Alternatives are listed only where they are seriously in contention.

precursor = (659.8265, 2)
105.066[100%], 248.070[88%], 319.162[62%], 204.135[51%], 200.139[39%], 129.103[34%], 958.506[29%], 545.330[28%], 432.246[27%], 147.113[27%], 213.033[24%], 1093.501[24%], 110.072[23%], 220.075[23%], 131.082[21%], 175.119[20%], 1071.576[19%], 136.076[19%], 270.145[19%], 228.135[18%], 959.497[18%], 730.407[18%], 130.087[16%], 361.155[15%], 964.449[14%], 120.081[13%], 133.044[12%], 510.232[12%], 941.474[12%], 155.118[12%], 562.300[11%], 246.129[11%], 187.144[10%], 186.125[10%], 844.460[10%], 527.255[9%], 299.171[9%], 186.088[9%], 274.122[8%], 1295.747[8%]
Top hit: SC(cam)LNNGQLIDGK
Conf.: 0.99
Monoisotopic mass: 1317.6347 Da | Error: +2.8 ppm | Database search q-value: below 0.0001 | Measured neutral mass: 1317.638 Da | Order taken from the database: S1-C2, G6-Q7
Interpreted peaks: 129.103 -> y(1)-H2O | 130.087 -> y(1)-NH3 | 133.044 -> imm C(cam) | 147.113 -> y(1) | 186.088 -> int(GQ) | 186.125 -> y(2)-H2O | 200.139 -> int(LN-CO) | 204.135 -> y(2) | 220.075 -> a(2) | 228.135 -> int(LN) | 246.129 -> int(C(cam)L-CO) | 248.070 -> b(2) | 274.122 -> int(C(cam)L) | 299.171 -> int(GQL) | 319.162 -> y(3) | 361.155 -> b(3) | 432.246 -> y(4) | 545.330 -> y(5) | 730.407 -> y(7) | 844.460 -> y(8) | 941.474 -> y(9)-NH3 | 1071.576 -> y(10)

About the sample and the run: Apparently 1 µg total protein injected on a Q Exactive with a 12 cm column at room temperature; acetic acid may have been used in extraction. Digested with trypsin. Fragmentation was carried out by HCD.